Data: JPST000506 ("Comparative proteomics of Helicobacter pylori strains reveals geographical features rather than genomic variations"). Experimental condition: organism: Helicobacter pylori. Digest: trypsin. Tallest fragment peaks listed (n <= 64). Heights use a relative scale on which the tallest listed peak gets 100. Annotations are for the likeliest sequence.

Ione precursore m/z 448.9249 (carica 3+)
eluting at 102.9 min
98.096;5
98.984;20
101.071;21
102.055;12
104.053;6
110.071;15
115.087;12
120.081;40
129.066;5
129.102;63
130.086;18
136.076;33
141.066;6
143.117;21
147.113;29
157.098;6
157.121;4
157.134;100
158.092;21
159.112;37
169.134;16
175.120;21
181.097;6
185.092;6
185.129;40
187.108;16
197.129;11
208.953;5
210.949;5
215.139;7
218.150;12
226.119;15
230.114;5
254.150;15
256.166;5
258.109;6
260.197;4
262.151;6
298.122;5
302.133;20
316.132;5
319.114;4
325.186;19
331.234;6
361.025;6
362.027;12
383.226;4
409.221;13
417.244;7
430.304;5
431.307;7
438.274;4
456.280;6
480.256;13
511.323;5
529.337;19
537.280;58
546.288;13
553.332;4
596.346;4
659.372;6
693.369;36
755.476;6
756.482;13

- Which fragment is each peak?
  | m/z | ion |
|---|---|
| 175.120 | y1 +R |
| 262.151 | y2 +S |
| 409.221 | y3 +F |
| 480.256 | y4 +A |
| 537.280 | y5 +G |
| 693.369 | y7 +GV |
| 185.129 | b2 +AL |
| 256.166 | b3 +A |
| 456.280 | b5 +LS |
| 553.332 | b6 +P |
| 158.092 | y1-NH3 |
| 438.274 | b5-H2O |
| 157.134 | a2 |
| 254.150 | internal PVG |
| 120.081 | imm(F) |

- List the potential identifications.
  ALALSPVGVGAFSR
How sure: 99%